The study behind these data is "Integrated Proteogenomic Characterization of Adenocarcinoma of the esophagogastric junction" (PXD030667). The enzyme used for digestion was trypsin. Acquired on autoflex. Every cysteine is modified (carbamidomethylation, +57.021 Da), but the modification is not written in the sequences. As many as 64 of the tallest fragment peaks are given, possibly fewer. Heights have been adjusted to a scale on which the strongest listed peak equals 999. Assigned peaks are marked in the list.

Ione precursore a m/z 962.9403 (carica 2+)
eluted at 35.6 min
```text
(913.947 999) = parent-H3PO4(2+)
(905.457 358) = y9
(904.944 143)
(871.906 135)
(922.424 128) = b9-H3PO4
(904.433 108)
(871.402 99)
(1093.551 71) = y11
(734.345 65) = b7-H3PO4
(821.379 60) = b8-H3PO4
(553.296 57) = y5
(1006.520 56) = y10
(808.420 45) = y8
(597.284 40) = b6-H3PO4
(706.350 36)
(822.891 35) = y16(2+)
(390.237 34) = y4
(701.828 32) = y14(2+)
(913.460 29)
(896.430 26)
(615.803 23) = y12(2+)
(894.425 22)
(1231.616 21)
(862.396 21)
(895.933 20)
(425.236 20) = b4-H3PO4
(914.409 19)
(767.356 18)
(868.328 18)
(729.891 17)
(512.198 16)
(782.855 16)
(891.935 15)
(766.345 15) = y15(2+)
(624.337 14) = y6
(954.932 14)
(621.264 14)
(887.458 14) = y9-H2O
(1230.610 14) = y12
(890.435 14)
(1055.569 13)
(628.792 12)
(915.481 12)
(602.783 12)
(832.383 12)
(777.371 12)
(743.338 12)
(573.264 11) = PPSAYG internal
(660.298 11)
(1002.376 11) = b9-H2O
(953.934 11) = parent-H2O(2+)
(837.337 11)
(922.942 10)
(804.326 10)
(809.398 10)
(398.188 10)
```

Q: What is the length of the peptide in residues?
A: 18 amino acid residues.

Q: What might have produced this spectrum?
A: LS[Phospho]LEGDHSTPPSAYGSVK
Conf.: high, 99%
Close rivals: -

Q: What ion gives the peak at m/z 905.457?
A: The m/z 905.457 peak is y9, meaning the last 9 residues (PPSAYGSVK), charge 1+.

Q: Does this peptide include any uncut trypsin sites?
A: No, none.